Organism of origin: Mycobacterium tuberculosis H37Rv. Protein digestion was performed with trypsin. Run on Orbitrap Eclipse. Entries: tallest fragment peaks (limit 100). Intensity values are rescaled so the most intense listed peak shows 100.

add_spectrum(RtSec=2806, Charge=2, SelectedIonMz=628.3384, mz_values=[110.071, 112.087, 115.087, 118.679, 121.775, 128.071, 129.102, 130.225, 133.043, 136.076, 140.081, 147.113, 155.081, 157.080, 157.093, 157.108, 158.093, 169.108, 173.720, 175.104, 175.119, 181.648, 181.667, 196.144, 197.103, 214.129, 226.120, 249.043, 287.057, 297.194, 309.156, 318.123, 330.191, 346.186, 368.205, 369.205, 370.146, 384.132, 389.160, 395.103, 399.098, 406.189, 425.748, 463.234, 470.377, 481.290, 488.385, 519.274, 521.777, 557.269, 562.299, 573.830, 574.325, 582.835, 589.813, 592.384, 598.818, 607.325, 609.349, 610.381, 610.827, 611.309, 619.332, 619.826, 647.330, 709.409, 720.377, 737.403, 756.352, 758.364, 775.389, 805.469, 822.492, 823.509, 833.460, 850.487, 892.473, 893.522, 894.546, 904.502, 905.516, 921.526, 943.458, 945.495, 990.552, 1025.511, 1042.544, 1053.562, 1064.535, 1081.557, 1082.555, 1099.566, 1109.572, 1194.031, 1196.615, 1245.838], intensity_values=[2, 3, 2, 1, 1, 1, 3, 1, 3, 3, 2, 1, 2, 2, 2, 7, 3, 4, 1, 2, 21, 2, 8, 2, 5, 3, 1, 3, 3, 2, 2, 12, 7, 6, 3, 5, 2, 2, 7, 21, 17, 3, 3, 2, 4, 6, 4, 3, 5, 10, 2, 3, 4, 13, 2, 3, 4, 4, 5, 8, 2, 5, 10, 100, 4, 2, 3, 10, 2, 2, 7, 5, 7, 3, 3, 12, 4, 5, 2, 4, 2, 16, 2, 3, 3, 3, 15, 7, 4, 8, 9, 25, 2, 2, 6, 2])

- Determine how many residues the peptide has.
  The peptide has 11 residues.

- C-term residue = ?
  The residue is arginine (R).

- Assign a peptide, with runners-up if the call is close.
  RGPGIQQLAC[Carbamidomethyl]R - almost certain

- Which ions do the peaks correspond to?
  y1 +R = 175.119, y3 +AC[Carbamidomethyl] = 406.189, y4 +L = 519.274, y5 +Q = 647.330, y6 +Q = 775.389, y8 +GI = 945.495, y9 +P = 1042.544, y9^2+ = 521.777, y10 +G = 1099.566, b2 +RG = 214.129, b4 +PG = 368.205, b5 +I = 481.290, b6 +Q = 609.349, b7 +Q = 737.403, b7^2+ = 369.205, b8 +L = 850.487, b8^2+ = 425.748, b9 +A = 921.526, b10 +C[Carbamidomethyl] = 1081.557, y1-18 = 157.108, y1-17 = 158.093, y2-17 = 318.123, y3-17 = 389.160, y6-17 = 758.364, y9-17 = 1025.511, y10-17 = 1082.555, b2-17 = 197.103, b7-17 = 720.377, b8-17 = 833.460, b9-17 = 904.502, b10-17 = 1064.535, a7 = 709.409, a8 = 822.492, a10 = 1053.562, parent-18^2+ = 619.332, parent-17^2+ = 619.826, int. GP = 155.081, R-17 immonium = 112.087, C(cam) immonium = 133.043

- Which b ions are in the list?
  b2, b4, b5, b6, b7, b8, b9 and b10.

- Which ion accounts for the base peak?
  The peak at m/z 619.826 is assigned to parent-17^2+, which represents the whole peptide after loss of ammonia.